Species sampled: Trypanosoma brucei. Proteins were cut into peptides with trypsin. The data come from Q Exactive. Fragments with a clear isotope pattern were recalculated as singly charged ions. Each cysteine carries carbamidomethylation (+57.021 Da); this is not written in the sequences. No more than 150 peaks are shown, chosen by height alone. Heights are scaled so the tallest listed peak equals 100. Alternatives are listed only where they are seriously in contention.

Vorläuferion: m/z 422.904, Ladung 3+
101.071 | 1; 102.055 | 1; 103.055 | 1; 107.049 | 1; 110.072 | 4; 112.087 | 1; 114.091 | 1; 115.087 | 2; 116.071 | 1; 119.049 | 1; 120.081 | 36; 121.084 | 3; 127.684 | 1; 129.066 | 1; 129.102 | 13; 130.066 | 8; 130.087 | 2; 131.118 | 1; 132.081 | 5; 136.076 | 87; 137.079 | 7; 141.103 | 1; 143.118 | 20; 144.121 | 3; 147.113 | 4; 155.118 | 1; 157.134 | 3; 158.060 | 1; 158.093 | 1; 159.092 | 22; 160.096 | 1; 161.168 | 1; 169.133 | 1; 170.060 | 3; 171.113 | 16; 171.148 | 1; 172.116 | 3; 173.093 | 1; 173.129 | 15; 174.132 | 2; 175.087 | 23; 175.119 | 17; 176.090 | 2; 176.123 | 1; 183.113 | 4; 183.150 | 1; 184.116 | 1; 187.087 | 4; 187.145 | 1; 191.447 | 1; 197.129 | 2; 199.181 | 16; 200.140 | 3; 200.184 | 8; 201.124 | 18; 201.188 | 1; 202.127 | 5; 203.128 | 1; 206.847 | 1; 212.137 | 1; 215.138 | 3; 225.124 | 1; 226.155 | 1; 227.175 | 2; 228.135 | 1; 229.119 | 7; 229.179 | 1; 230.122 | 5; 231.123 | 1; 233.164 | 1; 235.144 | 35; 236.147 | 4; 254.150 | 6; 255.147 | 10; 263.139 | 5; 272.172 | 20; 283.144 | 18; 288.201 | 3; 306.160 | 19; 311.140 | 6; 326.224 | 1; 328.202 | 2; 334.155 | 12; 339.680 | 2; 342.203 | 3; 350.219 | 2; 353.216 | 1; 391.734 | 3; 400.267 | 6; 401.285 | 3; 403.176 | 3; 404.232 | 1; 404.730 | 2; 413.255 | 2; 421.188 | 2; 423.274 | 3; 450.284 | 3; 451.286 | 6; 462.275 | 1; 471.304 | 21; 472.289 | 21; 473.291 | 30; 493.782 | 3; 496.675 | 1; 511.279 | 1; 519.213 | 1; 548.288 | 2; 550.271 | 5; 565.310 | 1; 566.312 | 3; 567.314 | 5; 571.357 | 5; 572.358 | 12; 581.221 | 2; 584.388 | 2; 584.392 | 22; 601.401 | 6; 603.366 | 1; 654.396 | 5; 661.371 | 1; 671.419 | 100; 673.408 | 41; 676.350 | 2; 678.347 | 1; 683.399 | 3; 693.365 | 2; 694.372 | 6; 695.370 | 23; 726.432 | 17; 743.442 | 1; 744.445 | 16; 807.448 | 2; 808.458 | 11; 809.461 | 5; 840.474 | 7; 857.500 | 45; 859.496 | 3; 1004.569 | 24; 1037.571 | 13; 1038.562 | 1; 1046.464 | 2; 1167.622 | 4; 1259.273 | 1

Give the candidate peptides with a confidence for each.
VYFWSLAKPR (near certain)

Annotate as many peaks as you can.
{"175.119": "y_1", "272.172": "y_2", "400.267": "y_3", "471.304": "y_4", "584.388": "y_5", "671.419": "y_6", "857.500": "y_7", "1004.569": "y_8", "1167.622": "y_9", "263.139": "b_2", "158.093": "y_1-NH3", "255.147": "y_2-NH3", "654.396": "y_6-NH3", "840.474": "y_7-NH3", "493.782": "y_8-H2O++", "235.144": "a_2", "173.129": "internal SL-CO", "183.113": "internal SL-H2O", "200.140": "internal AK", "201.124": "internal SL", "226.155": "internal KP", "283.144": "internal YF-CO", "306.160": "internal FW-CO", "311.140": "internal YF", "334.155": "internal FW", "403.176": "internal FWS-H2O", "421.188": "internal FWS", "112.087": "immonium R-NH3", "120.081": "immonium F", "136.076": "immonium Y", "159.092": "immonium W", "121.084": "immonium F iso1", "137.079": "immonium Y iso1", "160.096": "immonium W iso1", "174.132": "internal SL-CO iso1", "176.123": "y_1 iso1", "184.116": "internal SL-H2O iso1", "202.127": "internal SL iso1", "236.147": "a_2 iso1"}

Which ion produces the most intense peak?
Peak at m/z 671.419, assigned y_6: the last 6 residues (SLAKPR), charge 1+.